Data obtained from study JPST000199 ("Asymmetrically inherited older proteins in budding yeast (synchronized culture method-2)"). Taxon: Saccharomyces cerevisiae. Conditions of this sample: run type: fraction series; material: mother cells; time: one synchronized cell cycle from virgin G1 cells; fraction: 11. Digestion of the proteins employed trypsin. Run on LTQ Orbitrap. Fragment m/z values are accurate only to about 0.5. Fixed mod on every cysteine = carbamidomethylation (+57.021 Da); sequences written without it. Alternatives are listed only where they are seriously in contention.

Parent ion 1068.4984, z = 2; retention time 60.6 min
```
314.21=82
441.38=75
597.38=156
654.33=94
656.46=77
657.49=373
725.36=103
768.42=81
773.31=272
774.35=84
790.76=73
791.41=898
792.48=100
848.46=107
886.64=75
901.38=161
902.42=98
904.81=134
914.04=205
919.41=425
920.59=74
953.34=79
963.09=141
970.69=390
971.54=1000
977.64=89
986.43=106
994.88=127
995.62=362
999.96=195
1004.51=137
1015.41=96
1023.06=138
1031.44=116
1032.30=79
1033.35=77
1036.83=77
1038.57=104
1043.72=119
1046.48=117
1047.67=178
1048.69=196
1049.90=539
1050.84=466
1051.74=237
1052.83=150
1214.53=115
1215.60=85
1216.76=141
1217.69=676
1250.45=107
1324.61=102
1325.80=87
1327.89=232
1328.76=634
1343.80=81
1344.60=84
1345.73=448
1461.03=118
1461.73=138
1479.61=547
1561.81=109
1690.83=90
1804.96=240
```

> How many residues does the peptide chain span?
Residue count: 18.

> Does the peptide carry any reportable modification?
Yes, it carries a heavy SILAC label on K18.

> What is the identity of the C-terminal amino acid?
K (lysine).

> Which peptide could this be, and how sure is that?
#1 HGHNETDQPSFTQPLMYK(+6) [99%]

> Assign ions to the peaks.
314.21: b(3)-H2O, 657.49: y(5), 768.42: y(6)-NH3, 773.31: b(7)-H2O, 791.41: b(7), 792.48: b(7) 13C, 886.64: y(7), 901.38: b(8)-H2O, 919.41: b(8), 920.59: b(8) 13C, 971.54: y(16)²⁺, 999.96: y(17)²⁺, 1217.69: y(10), 1250.45: b(11), 1328.76: y(11)-NH3, 1345.73: y(11), 1461.73: b(13)-H2O, 1479.61: b(13), 1561.81: y(13), 1690.83: y(14), 1804.96: y(15)

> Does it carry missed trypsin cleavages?
No.

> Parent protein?
2-oxoglutarate dehydrogenase, mitochondrial (KGD1, P20967), residues 506 to 523.

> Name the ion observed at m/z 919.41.
m/z 919.41, ion b(8), the first 8 residues (HGHNETDQ), charge 1+.